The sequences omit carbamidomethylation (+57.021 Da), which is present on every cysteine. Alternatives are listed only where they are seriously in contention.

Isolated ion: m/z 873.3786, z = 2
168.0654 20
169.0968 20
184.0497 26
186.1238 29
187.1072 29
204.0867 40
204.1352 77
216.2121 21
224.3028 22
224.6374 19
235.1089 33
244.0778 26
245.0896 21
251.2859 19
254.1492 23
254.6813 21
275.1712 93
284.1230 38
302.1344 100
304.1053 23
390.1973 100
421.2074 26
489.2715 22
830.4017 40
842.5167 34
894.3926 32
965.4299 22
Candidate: VSDFGQM[+15.9949]ASGM[+15.9949]NVDAGK
Reliability: very strong
PTMs: oxidation on M7 and oxidation on M11
Error: +1.7 ppm
Share of listed intensity explained: 62%
Bond coverage: 8 of 16
Protein's organism: Mus musculus
Fragment annotation: 390.1973 is y4, 302.1344 is b3, 275.1712 is y3, 204.1352 is y2, 830.4017 is y9-CH4SO, 284.1230 is b3-H2O, 894.3926 is y9, 187.1072 is b2, 186.1238 is y2-H2O, 965.4299 is y10, 489.2715 is y5, 169.0968 is b2-H2O

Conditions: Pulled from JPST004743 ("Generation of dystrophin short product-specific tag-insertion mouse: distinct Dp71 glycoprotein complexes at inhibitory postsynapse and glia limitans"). This one is from Mus musculus. Peptides were generated by digestion with trypsin. The peptide ions were fragmented by HCD; the mass spectrometer was Q Exactive.